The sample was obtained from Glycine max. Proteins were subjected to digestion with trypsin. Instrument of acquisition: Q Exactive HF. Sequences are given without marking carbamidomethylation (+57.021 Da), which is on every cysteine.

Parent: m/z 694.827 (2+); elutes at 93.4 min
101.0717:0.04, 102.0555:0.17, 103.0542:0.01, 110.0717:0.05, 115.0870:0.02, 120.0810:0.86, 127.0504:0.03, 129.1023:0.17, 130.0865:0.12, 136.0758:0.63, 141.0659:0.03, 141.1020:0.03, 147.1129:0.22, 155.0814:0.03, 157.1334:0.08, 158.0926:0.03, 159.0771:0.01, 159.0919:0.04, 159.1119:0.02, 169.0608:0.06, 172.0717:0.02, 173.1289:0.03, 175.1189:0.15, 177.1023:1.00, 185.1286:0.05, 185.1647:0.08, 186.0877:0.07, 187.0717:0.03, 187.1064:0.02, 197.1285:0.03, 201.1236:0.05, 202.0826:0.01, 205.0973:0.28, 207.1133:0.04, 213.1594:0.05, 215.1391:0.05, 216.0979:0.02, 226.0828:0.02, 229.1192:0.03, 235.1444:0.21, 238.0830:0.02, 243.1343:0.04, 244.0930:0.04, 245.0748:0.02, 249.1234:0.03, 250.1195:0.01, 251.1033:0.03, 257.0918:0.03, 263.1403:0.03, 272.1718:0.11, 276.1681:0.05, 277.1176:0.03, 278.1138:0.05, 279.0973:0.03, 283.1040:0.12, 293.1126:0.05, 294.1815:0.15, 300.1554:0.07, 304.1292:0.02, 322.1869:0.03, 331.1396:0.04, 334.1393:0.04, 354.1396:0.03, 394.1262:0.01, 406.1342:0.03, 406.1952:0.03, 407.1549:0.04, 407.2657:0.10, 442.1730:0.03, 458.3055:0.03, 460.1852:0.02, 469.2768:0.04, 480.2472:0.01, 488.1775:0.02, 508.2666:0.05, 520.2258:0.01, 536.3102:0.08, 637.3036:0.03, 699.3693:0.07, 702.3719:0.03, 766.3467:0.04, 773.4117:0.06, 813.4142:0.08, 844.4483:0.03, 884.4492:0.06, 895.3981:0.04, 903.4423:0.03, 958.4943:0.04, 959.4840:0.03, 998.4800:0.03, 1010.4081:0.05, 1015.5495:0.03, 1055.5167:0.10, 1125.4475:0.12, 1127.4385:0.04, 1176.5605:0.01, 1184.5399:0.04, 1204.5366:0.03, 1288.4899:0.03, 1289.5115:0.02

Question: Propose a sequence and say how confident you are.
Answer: GFEGNANYELFK (firm, 99%)

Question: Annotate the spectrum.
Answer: 147.11 y1, 294.18 y2, 407.27 y3, 536.31 y4, 699.37 y5, 813.41 y6, 884.45 y7, 1055.52 y9, 205.10 b2, 334.14 b3, 129.10 y1-H2O, 130.09 y1-NH3, 488.18 b5-NH3, 177.10 a2, 158.09 int(NA-CO), 159.08 int(EG-CO), 169.06 int(EG-H2O), 172.07 int(GN), 186.09 int(NA), 187.07 int(EG), 215.14 int(EL-CO), 243.13 int(EL), 249.12 int(FE-CO), 250.12 int(NY-CO), 277.12 int(FE), 278.11 int(NY), 293.11 int(YE), 406.20 int(YEL), 407.15 int(NYE), 102.06 E immonium, 120.08 F immonium, 136.08 Y immonium
Looks chimeric with: ALDMNAAEDAIVR (2+, m/z 694.84): 175.12 y1, 185.13 b2, 300.16 b3, 458.31 y4, 773.41 y7, 844.45 y8, 958.49 y9